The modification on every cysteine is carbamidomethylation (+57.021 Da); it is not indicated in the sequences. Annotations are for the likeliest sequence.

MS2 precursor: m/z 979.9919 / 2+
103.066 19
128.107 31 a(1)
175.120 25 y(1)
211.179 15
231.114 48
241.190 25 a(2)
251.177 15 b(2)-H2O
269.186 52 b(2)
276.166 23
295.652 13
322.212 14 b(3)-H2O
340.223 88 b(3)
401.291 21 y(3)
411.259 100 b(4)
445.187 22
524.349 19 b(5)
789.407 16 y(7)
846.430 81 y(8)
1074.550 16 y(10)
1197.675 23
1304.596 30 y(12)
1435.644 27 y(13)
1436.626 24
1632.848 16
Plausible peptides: {"[Acetyl]-LLAALMDDEVGSGEDLLR": 0.85}
PTMs: acetylation on the N-terminus; Monoisotopic mass: 1957.9667 Da; Cleavages seen: 10 of 17; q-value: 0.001; Species: Homo sapiens; Precursor neutral mass: 1957.969 Da; Stretches of unproven order: L1-L2, E9-V10, S12-D15

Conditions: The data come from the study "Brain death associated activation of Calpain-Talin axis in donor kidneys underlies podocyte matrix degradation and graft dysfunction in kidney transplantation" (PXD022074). Origin (species): Homo sapiens. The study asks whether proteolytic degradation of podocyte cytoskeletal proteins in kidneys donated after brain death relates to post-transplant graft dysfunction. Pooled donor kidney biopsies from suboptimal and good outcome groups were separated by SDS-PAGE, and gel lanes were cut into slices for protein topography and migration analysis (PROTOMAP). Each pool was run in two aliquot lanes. Conditions of this sample: run type: fraction series; material: kidney cortex biopsy, pooled; fraction: gel slice 04. Peptides were produced with trypsin as the protease. Which instrument? Q Exactive HF.